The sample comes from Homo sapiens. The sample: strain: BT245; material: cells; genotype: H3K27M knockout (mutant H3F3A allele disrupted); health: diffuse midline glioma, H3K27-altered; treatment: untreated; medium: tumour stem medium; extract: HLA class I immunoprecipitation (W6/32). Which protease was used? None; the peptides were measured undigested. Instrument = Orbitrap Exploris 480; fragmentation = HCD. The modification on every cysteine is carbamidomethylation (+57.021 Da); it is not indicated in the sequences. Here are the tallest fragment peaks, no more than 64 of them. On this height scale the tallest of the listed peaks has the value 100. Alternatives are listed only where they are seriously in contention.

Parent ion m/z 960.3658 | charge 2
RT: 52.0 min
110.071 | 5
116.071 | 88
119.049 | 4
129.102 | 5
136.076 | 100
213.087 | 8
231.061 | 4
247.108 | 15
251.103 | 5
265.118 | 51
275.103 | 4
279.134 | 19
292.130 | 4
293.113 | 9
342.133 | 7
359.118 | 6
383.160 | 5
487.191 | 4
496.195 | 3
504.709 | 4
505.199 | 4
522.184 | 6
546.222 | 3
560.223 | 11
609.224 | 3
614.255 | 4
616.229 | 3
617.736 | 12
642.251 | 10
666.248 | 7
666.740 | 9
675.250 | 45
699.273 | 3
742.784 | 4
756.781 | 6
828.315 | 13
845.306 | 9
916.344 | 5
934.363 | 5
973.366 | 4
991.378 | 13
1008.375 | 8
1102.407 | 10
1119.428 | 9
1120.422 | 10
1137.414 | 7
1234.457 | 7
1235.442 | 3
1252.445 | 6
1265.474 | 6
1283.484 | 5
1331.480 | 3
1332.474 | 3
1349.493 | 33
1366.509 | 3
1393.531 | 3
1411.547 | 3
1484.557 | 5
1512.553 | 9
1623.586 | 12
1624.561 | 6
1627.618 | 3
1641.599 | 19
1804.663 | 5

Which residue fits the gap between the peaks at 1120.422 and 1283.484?
Subtraction gives 163.062, which matches the residue mass of tyrosine (Y) (163.063).

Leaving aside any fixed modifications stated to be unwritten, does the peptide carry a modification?
None.

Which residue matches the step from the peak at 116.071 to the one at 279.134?
That is a gap of 163.063, so it matches tyrosine (Y) (residue mass 163.063).

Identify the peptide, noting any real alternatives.
1. EYPDEYHGEYQDDYP (near certain)

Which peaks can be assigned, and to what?
Imm-H: 110.071
y1: 116.071
Imm-Y: 136.076
int. PD: 213.087
int. DD: 231.061
a2: 265.118
b2-H2O: 275.103
y2: 279.134
int. YQ: 292.130
b2: 293.113
int. PDE: 342.133
int. QDD: 359.118
int. EYHG: 487.191
b8++: 496.195
int. YQDD: 522.184
b5-H2O: 616.229
b10++: 642.251
y11-H2O++: 699.273
y12-H2O++: 756.781
b7-H2O: 916.344
b7: 934.363
b8-H2O: 973.366
b8: 991.378
b9-H2O: 1102.407
b9: 1120.422
b10-H2O: 1265.474
b10: 1283.484
b11-H2O: 1393.531
b11: 1411.547
y12-H2O: 1512.553
b13-H2O: 1623.586
b13-NH3: 1624.561
y13: 1627.618
b13: 1641.599
b14: 1804.663

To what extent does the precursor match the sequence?
A theoretical m/z of 960.3658 puts the error at 0.0 ppm.

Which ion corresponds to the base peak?
That peak, m/z 136.076, is Imm-Y: the immonium ion of tyrosine.

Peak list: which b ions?
b2, b7, b8, b9, b10, b11, b13 and b14.

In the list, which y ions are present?
y1, y2 and y13.